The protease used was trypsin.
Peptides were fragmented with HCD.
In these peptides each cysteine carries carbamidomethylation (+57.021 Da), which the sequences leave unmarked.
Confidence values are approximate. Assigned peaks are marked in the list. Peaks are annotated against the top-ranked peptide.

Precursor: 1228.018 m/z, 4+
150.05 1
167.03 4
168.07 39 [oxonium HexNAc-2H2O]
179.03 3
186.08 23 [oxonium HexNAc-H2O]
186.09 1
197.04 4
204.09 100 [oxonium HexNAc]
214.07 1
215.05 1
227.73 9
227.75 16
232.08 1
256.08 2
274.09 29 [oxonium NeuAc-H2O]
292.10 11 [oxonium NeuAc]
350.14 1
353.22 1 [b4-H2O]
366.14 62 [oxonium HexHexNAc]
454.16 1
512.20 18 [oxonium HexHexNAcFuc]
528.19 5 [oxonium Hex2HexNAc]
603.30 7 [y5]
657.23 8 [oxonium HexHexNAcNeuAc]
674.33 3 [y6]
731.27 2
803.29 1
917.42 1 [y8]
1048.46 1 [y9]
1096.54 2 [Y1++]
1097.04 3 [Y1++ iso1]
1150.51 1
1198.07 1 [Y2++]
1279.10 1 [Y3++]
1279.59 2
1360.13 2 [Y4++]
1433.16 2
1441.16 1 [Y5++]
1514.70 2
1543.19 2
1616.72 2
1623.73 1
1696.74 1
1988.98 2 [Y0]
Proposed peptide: AVISLLN[Glycan:HexNAc6Hex6Fuc1NeuAc2]ETMNEAPEETK picked at isotope +1 [90%]
Modified residues: an N-glycan of composition HexNAc6Hex6Fuc1NeuAc2 on N7
Formula: C196H323N29O112S
Share of listed intensity explained: 84%
Bond coverage: 4 of 17